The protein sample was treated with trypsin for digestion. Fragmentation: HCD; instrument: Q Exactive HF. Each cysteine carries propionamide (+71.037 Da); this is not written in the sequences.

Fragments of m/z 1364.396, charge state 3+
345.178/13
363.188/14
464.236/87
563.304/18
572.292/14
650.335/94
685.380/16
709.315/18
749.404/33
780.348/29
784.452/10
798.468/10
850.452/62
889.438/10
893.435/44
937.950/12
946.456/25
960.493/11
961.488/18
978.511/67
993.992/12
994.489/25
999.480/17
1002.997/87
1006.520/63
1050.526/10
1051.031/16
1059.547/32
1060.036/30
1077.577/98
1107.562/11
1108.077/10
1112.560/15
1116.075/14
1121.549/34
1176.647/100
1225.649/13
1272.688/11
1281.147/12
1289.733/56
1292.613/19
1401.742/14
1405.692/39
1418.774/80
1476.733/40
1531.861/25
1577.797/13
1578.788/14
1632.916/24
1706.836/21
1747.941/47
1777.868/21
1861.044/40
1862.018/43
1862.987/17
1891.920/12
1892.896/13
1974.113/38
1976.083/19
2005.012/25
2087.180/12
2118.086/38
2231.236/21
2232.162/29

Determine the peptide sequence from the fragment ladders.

The neutral mass calculated from the precursor m/z 1364.396 and charge 3+ is 4090.166 Da.

y series, reading in from the C-terminus, initial value water plus a proton (19.018):
y? 363.188: +344.170 = a gap, left open
y? 464.236: +101.048 = T
y? 563.304: +99.068 = V
y? 650.335: +87.031 = S
y? 749.404: +99.069 = V
y? 850.452: +101.048 = T
y? 978.511: +128.059 = Q
y? 1077.577: +99.066 = V
y? 1176.647: +99.070 = V
y? 1289.733: +113.086 = L/I
y? 1418.774: +129.041 = E
y? 1531.861: +113.087 = L/I
y? 1632.916: +101.055 = T
y? 1747.941: +115.025 = D
y? 1861.044: +113.103 = L/I
y? 1974.113: +113.069 = L/I
y? 2087.180: +113.067 = L/I
What remains between the final y ion and the whole peptide (MH+)? 2003.99 = a gap, left open

The b ladder begins at 1.007 (a proton) and is read from the N-terminus:
b? 709.315: +708.308 = a gap, left open
b? 780.348: +71.033 = A
b? 893.435: +113.087 = L/I
b? 1006.520: +113.085 = L/I
b? 1121.549: +115.029 = D
b? 1292.613: +171.064 = tentatively G + N, order unknown
b? 1405.692: +113.079 = L/I
b? 1476.733: +71.041 = A
b? 1577.797: +101.064 = T
b? 1706.836: +129.039 = E
b? 1777.868: +71.032 = A
b? 1891.920: +114.052 = N
b? 2005.012: +113.092 = L/I
b? 2118.086: +113.074 = L/I

Together the steps give [gap 708.308]ALLD[gap 171.064]LATEANLLLLDTLELVVQTVSVT[gap 344.170], with each open stretch written as its mass. I and L are not distinguished.

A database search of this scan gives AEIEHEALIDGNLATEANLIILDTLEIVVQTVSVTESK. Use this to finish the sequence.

- AEIEHE: calculated 708.308, observed 708.308
- GN: calculated 171.064, observed 171.064
- ESK: calculated 344.170, observed 344.170
Calculated mass 4090.157 Da; observed 4090.166 Da.

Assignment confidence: 99%
Ions assigned:
ion	m/z
y3	363.188
y4	464.236
y5	563.304
y6	650.335
y7	749.404
y8	850.452
y9	978.511
y10	1077.577
y11	1176.647
y12	1289.733
y13	1418.774
y14	1531.861
y15	1632.916
y16	1747.941
y17	1861.044
y18	1974.113
y19	2087.180
b6	709.315
b7	780.348
b8	893.435
b9	1006.520
b10	1121.549
b12	1292.613
b13	1405.692
b14	1476.733
b15	1577.797
b16	1706.836
b17	1777.868
b17^2	889.438
b18	1891.920
b18^2	946.456
b19	2005.012
b19^2	1002.997
b20	2118.086
b20^2	1059.547
b21^2	1116.075
b26^2	1401.742
y3-H2O	345.178
y9-H2O	960.493
y9-NH3	961.488
y12-NH3	1272.688
b18-NH3^2	937.950
b19-H2O^2	993.992
b19-NH3^2	994.489
b20-H2O^2	1050.526
b20-NH3^2	1051.031
b21-NH3^2	1107.562
b15 isotope	1578.788